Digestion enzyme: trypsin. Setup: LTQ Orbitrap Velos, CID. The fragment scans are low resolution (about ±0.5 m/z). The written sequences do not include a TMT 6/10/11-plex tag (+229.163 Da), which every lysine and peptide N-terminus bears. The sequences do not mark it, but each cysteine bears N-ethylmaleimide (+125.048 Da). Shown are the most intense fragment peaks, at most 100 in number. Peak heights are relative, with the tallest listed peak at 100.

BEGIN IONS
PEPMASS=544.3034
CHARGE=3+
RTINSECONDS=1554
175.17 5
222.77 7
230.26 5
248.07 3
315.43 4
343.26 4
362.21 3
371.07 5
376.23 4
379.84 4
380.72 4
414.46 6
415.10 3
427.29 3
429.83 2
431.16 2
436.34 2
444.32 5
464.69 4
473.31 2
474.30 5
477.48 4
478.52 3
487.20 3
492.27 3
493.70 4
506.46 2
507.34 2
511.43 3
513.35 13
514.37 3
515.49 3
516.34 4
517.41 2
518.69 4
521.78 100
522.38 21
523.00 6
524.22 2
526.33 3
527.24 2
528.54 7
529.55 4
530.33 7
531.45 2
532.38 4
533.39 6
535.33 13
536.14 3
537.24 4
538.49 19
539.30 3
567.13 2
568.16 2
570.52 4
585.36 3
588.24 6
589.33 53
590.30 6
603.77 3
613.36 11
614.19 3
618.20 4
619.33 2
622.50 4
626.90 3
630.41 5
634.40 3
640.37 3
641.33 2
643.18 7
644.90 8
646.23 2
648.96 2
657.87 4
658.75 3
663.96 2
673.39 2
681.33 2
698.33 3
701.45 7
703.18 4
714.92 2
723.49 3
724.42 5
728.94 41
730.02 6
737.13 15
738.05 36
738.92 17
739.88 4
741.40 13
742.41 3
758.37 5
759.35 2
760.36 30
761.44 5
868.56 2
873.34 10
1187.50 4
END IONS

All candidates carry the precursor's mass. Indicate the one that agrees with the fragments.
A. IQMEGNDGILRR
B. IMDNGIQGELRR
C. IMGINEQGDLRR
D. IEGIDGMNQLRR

It is B, IMDNGIQGELRR. Matched b and y fragment ions: 9 for A, 19 for B, 11 for C and 8 for D.

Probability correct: 0.99
Assigned peaks:
175.17,y1
444.32,y3
630.41,y5
758.37,y6
521.78,y9++
644.90,y11++
343.26,b1
474.30,b2
589.33,b3
760.36,b5
873.34,b6
1187.50,b9
728.94,b11++
613.36,y5-NH3
741.40,y6-NH3
538.49,p-H2O+++
590.30,b3 isotope
614.19,y5-NH3 isotope
759.35,y6 isotope
761.44,b5 isotope